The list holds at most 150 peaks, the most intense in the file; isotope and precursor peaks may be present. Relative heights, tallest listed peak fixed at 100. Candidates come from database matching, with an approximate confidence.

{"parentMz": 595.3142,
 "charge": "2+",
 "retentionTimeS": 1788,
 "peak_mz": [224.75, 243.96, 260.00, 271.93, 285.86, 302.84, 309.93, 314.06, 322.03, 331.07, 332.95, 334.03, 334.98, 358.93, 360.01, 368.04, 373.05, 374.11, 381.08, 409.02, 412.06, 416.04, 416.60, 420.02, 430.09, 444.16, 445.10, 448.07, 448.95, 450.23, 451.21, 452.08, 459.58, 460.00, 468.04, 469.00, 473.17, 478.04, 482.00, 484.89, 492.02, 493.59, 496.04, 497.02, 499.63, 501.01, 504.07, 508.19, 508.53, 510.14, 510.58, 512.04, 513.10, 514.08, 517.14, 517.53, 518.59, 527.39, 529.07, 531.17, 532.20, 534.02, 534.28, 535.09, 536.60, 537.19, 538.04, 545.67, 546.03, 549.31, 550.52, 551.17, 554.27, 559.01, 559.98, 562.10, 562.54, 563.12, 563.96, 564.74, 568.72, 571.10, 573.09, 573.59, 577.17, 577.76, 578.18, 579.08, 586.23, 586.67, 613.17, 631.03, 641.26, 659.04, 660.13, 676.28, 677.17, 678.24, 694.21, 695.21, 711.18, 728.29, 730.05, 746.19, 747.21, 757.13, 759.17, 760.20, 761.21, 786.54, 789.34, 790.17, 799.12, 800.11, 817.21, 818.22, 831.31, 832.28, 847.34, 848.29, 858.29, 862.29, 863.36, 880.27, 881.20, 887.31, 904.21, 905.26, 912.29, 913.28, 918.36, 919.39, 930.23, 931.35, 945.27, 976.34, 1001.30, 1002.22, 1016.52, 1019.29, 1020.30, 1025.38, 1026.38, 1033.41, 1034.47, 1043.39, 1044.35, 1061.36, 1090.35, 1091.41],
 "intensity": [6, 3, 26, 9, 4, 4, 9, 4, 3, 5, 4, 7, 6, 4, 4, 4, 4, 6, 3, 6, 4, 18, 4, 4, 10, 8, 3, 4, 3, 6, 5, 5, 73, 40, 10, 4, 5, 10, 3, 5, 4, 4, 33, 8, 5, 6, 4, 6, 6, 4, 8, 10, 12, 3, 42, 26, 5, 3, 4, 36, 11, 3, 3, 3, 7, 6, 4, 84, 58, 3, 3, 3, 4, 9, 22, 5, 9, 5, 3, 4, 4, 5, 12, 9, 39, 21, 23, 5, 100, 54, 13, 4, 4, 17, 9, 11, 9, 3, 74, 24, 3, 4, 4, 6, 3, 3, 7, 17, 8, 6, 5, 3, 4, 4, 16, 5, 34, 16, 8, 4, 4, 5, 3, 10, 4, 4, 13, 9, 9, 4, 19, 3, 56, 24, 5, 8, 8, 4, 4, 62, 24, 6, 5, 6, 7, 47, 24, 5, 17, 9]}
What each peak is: y2 +LK = 260.00; y3 +I = 373.05; y4 +A = 444.16; y5 +S = 531.17; y6 +Y = 694.21; y7 +H = 831.31; y7++ = 416.04; y8 +S = 918.36; y8++ = 459.58; y9 +D = 1033.41; y9++ = 517.14; y10 +G = 1090.35; y10++ = 545.67; b3 +VGD = 271.93; b4 +S = 358.93; b5 +H = 496.04; b6 +Y = 659.04; b7 +S = 746.19; b8 +A = 817.21; b9 +I = 930.23; b10 +L = 1043.39; y6-H2O = 676.28; b5-H2O = 478.04; b9-H2O = 912.29; b10-H2O = 1025.38; a3 = 243.96; a5 = 468.04; precursor-H2O++ = 586.23; y4 isotope = 445.10; b5 isotope = 497.02; y5 isotope = 532.20; b6 isotope = 660.13; y6 isotope = 695.21; b7 isotope = 747.21; b8 isotope = 818.22; y7 isotope = 832.28; b9-H2O isotope = 913.28; y8 isotope = 919.39; b9 isotope = 931.35; b10-H2O isotope = 1026.38; b10 isotope = 1044.35; y10 isotope = 1091.41
Suggested sequence: VGDSHYSAILK
Conf.: confident
Formula: C53H84N14O17
Matched intensity: 51%
Bond coverage: 10 of 10
Order taken from the database: none

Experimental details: This one is from Rhizobium cf. leguminosarum. Sample details: material: whole cell lysate; treatment: sulfoquinovose. Proteins were digested with trypsin. Spectra were recorded on LTQ Orbitrap Elite using CID fragmentation. Expect fragment mass errors of up to 0.5 m/z.